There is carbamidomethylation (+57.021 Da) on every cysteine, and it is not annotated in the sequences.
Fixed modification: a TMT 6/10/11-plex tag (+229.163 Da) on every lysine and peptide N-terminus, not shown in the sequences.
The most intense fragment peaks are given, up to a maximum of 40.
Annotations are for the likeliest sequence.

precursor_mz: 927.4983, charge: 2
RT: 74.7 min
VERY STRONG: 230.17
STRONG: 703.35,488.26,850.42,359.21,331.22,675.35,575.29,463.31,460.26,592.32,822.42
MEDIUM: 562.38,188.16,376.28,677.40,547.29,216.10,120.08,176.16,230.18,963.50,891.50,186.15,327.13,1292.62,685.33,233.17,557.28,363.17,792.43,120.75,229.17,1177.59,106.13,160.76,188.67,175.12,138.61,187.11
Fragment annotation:
ion	m/z
y1	376.28
y2	463.31
y3	562.38
y4	677.40
y5	792.43
y6	891.50
b1	359.21
b2	488.26
b3	575.29
b4	703.35
b5	850.42
b6	963.50
b8	1177.59
b9	1292.62
b3-H2O	557.28
b4-H2O	685.33
a1	331.22
a2	460.26
a3	547.29
a4	675.35
a5	822.42
int. VS	187.11
int. SQ	216.10
int. SQF	363.17
immonium F	120.08
tag ion	230.17
Interpretation: EESQFIVDDVSK (secure)
Modified residues: only the fixed ones; Chemical formula: C76[13C]8H134N16[15N]2O28; Theoretical neutral mass: 1852.9824 Da; Precursor mass error: -0.2 ppm; Explained intensity: 83%; Bond coverage: 11 of 11; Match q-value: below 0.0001; Protein: Dynein light chain Tctex-type (Dlc90F, Q94524); Residues: 6-17; Neutral mass: 1852.982 Da; Residues the ladder does not order: none

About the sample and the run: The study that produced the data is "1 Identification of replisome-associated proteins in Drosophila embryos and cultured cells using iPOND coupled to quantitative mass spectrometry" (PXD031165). Species sampled: Drosophila melanogaster. Experimental condition: material: whole embryos; time: 3-5 h after egg laying (post-MZT); extract: iPOND streptavidin pull-down of EdU-labelled nascent chromatin; multiplexed conditions: EdU pulse and thymidine chase replicates. Protein digestion was performed with trypsin. MS2 fragmentation method: HCD.